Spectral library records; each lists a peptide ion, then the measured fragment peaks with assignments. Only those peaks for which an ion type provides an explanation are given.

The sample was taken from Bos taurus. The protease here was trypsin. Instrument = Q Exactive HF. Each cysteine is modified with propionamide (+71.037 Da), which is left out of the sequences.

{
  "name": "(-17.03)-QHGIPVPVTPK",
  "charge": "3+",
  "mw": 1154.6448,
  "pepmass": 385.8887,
  "m_z": [84.081, 86.097, 101.071, 110.071, 129.102, 130.086, 147.113, 169.132, 197.128, 201.124, 226.154, 244.165, 249.098, 271.171, 298.175, 306.119, 327.200, 345.213, 391.208, 401.194, 419.203, 516.256, 523.325, 541.331],
  "I": [116, 409, 47, 88, 148, 64, 134, 185, 155, 52, 75, 536, 129, 365, 161, 257, 46, 251, 645, 66, 1000, 80, 58, 583],
  "assignment": ["imm. K-NH3", "imm. L/I", "imm. Q", "imm. H", "y1-H2O", "y1-NH3", "y1", "int PV-CO", "int PV", "int VT", "y2-H2O", "y2", "b2", "y5++", "int PVT", "b3", "y3-H2O", "y3", "a4", "b4-H2O", "b4", "b5", "y5-H2O", "y5"]
}
Conf.: 99%

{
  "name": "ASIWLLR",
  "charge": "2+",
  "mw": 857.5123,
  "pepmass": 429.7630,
  "m_z": [60.045, 86.097, 131.082, 141.066, 158.092, 159.076, 159.091, 173.128, 175.119, 201.123, 254.150, 271.174, 272.174, 285.674, 288.203, 294.183, 300.168, 401.287, 587.365, 700.450, 787.478],
  "I": [18, 1000, 82, 21, 18, 66, 66, 82, 129, 24, 49, 16, 40, 23, 35, 18, 47, 181, 383, 42, 22],
  "assignment": ["imm. S", "imm. L/I", "a2", "b2-H2O", "y1-NH3", "b2", "imm. W", "int SI-CO", "y1", "int SI", "b3-H2O", "y2-NH3", "int IW-CO", "y4-NH3++", "y2", "y4++", "int IW", "y3", "y4", "y5", "y6"]
}
Conf.: 99%

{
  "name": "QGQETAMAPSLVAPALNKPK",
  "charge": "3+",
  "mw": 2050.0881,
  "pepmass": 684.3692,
  "m_z": [167.081, 169.096, 185.091, 186.087, 244.165, 280.166, 297.121, 298.176, 314.143, 384.243, 396.226, 397.242, 419.761, 468.280, 486.299, 524.318, 598.246, 599.383, 617.880, 670.423, 728.304, 767.476, 799.340, 817.350, 838.511, 937.578, 983.424, 1001.437, 1050.662, 1096.505, 1137.707, 1234.750],
  "I": [147, 80, 82, 84, 163, 174, 319, 67, 69, 430, 85, 106, 78, 70, 60, 251, 62, 74, 201, 87, 122, 1000, 233, 239, 446, 260, 183, 66, 63, 124, 99, 261],
  "assignment": ["int PS-H2O", "int AP", "int PS", "b2", "y2", "int PSL-H2O", "b3-NH3", "int PSL", "b3", "y7++", "int PALN", "int PSLV", "y8++", "int PSLVA", "y4", "int PALNK", "b6-NH3", "y5", "y12++", "y6", "b7-H2O", "y7", "b8-H2O", "b8", "y8", "y9", "b10-H2O", "b10", "y10", "b11-H2O", "y11", "y12"]
}
Conf.: 99%